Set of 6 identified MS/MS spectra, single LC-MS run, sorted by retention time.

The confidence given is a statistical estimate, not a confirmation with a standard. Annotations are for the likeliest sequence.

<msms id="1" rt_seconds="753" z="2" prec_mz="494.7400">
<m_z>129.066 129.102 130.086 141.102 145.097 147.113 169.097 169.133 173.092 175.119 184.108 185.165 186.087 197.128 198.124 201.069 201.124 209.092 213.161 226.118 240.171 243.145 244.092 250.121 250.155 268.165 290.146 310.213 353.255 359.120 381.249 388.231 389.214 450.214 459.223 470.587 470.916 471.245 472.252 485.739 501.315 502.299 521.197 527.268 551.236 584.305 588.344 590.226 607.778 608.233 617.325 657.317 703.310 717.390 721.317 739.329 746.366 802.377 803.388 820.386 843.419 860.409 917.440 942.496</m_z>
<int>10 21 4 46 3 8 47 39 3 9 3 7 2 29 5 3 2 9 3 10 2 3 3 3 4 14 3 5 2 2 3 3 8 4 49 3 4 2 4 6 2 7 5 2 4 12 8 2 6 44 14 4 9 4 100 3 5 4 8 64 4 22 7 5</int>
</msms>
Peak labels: {"b2": 129.07, "y1": 175.12, "b3": 186.09, "y2": 290.15, "y3": 389.21, "y4": 502.30, "y5": 617.33, "y6": 746.37, "y7": 803.39, "y8": 860.41}
Peptide call: GAGGEDLVDR
Posterior probability: 0.90
Mass error: +3.3 ppm | Intensity explained: 12% | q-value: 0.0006 | Order not fixed by the main ion series: G1-A2

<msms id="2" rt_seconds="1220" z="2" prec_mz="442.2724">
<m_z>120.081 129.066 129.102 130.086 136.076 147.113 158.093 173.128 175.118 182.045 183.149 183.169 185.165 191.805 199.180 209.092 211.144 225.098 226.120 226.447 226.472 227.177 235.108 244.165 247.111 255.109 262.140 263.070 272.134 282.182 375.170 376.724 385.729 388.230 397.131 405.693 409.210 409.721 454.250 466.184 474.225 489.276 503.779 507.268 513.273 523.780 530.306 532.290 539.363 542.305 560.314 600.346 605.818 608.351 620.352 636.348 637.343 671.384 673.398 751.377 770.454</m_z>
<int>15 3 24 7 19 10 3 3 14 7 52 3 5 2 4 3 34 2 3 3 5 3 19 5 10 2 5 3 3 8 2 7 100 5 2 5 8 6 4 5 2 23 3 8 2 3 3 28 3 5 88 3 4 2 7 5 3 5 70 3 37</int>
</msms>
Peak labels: {"y1-NH3": 158.09, "y1": 175.12, "a2": 183.15, "b2": 211.14, "y2-NH3": 272.13, "int(PLA)": 282.18, "y7-H2O²⁺": 376.72, "y7²⁺": 385.73, "y3": 388.23, "y4": 489.28, "y5-H2O": 542.31, "y5": 560.31, "y6": 673.40, "y7": 770.45}
Peptide call: IPLATVNR
Posterior probability: 0.99
Mass error: +1.7 ppm | Intensity explained: 62% | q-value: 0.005 | Order not fixed by the main ion series: V6-N7

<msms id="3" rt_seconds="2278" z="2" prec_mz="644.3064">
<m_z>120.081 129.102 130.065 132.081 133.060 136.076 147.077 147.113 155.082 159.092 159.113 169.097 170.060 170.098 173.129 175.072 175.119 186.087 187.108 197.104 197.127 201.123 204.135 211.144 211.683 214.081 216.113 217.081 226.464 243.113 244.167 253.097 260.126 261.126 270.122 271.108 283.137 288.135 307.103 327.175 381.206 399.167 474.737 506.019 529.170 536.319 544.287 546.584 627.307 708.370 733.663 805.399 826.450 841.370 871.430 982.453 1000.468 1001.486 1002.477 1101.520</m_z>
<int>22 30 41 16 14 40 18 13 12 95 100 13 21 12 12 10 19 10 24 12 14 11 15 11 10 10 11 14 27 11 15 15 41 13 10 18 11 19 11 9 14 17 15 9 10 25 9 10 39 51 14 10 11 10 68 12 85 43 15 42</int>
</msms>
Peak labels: {"Imm-F": 120.08, "Imm-Y": 136.08, "Imm-W": 159.09, "y1": 175.12, "b2-H2O": 270.12, "b2": 288.14, "b3-H2O": 399.17, "y4": 536.32, "y6": 708.37, "y7": 871.43, "y8-H2O": 982.45, "y8": 1000.47, "y9": 1101.52}
Peptide call: WTEYGDTLFR
Posterior probability: 0.99
Mass error: +4.0 ppm | Intensity explained: 38% | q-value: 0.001 | Order not fixed by the main ion series: G5-D6, T7-F9

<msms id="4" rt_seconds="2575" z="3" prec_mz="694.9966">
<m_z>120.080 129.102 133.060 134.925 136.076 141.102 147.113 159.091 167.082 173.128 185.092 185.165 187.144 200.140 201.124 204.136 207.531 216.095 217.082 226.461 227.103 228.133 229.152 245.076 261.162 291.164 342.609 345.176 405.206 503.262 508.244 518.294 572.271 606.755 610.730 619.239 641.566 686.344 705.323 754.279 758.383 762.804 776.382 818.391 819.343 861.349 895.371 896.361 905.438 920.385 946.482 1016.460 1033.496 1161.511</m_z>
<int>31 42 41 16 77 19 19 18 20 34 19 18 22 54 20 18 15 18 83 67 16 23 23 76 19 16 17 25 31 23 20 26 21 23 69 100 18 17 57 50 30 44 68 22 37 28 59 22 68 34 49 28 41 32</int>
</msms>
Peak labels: {"y1-H2O": 129.10, "Imm-Y": 136.08, "y1": 147.11, "a2": 201.12, "y2": 204.14, "y3": 291.16, "y4": 405.21, "y5": 518.29, "y7-H2O": 758.38, "y7": 776.38, "b8": 895.37, "y9": 946.48}
Peptide call: LDGTETYDIEGIEELNSGK
Posterior probability: 0.90
Mass error: +1.9 ppm | Intensity explained: 24% | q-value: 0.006 | Order not fixed by the main ion series: L1-D8, I9-E10, G11-I12

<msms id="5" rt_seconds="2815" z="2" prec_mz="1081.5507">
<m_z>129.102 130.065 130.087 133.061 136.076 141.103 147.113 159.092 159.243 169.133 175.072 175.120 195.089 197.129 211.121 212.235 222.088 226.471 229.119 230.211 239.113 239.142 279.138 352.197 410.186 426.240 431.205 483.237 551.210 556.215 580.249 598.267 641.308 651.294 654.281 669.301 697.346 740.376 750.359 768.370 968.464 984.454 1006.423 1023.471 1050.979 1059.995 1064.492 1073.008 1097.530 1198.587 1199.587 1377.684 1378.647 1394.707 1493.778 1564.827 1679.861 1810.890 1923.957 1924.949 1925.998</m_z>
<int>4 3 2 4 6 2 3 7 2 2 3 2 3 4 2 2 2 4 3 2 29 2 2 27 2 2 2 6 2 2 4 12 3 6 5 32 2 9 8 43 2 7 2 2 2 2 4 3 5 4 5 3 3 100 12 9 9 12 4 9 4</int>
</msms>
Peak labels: {"Imm-Y": 136.08, "int(VP-CO)": 169.13, "y1": 175.12, "int(VP)": 197.13, "a2": 211.12, "b2": 239.11, "b3": 352.20, "b4": 483.24, "b5-H2O": 580.25, "b5": 598.27, "a6": 641.31, "b6-H2O": 651.29, "b6": 669.30, "a7": 740.38, "b7-H2O": 750.36, "b7": 768.37, "y9": 984.45, "precursor-NH3²⁺": 1073.01, "y10": 1097.53, "y11": 1198.59, "y11+i": 1199.59, "y13-NH3": 1377.68, "y13": 1394.71, "y14": 1493.78, "y15": 1564.83, "y16": 1679.86, "y17": 1810.89, "y18": 1923.96, "y18+i": 1924.95}
Peptide call: THLMDAVPVTLGQEFGGYAR
Posterior probability: 0.90
Mass error: +11.2 ppm | Intensity explained: 81% | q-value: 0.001 | Order not fixed by the main ion series: T1-H2, P8-V9, G12-A19

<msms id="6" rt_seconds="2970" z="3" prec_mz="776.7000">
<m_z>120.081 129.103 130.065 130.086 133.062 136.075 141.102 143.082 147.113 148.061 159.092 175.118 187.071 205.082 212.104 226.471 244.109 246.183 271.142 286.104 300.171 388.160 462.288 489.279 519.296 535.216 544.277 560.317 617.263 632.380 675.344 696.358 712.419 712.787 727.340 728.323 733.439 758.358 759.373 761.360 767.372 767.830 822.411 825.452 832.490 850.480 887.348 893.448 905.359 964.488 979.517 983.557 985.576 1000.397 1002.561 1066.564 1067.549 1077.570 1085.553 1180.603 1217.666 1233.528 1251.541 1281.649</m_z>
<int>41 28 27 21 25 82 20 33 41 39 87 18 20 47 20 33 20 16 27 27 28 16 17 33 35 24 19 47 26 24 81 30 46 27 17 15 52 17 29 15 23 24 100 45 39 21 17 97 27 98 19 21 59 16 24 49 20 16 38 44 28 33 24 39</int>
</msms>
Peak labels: {"Imm-F": 120.08, "Imm-Y": 136.08, "Imm-W": 159.09, "y1": 175.12, "b2": 300.17, "int(WNS)": 388.16, "y4": 489.28, "y5": 560.32, "y6": 675.34, "y7": 822.41, "y8": 893.45, "y9": 964.49, "y10": 1077.57, "b11-H2O": 1233.53, "b11": 1251.54}
Peptide call: LWNSDQGYDATLAAFDASVQR
Posterior probability: 0.90
Mass error: -1.6 ppm | Intensity explained: 37% | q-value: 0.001 | Order not fixed by the main ion series: L1-W2, N3-T11, S18-Q20

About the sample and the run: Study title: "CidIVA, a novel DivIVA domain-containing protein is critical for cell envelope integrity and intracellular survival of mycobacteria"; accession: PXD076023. FLAG immunoprecipitation from cell lysates; reduction with TCEP, alkylation with iodoacetamide, trypsin digestion 16 h at 37 °C, C18 cleanup; LC-MS/MS on Orbitrap, Proteome Discoverer results. Protein cleavage by trypsin. These are HCD spectra acquired on orbitrap.